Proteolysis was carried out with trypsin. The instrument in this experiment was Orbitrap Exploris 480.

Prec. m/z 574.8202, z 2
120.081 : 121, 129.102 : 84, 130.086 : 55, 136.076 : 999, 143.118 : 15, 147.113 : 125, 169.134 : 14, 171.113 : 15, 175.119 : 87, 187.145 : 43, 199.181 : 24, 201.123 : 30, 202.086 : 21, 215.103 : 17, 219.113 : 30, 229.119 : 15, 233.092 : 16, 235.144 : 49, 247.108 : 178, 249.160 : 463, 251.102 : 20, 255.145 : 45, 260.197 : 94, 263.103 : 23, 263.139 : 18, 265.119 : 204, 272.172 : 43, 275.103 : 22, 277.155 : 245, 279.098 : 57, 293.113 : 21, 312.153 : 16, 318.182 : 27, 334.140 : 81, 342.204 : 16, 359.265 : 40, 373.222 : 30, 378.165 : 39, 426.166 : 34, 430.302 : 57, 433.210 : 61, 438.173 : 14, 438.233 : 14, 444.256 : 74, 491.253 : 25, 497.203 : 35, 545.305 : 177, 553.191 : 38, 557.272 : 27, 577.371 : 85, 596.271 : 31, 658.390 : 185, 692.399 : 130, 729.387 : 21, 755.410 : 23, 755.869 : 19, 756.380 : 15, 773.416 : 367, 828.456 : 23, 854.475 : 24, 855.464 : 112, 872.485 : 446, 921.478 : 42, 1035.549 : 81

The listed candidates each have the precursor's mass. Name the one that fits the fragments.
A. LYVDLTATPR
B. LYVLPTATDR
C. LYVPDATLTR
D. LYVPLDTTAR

A
Matching b and y ions: 11 for A, 5 for B, 5 for C and 5 for D.

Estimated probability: 0.99
Explained peaks:
175.119	y1 +R
272.172	y2 +P
373.222	y3 +T
444.256	y4 +A
545.305	y5 +T
658.390	y6 +L
773.416	y7 +D
872.485	y8 +V
1035.549	y9 +Y
277.155	b2 +LY
491.253	b4 +VD
255.145	y2-NH3
755.410	y7-H2O
854.475	y8-H2O
855.464	y8-NH3
249.160	a2
201.123	int(DL-CO)
215.103	int(VD)
229.119	int(DL)
235.144	int(YV-CO)
263.139	int(YV)
378.165	int(YVD)
136.076	Imm-Y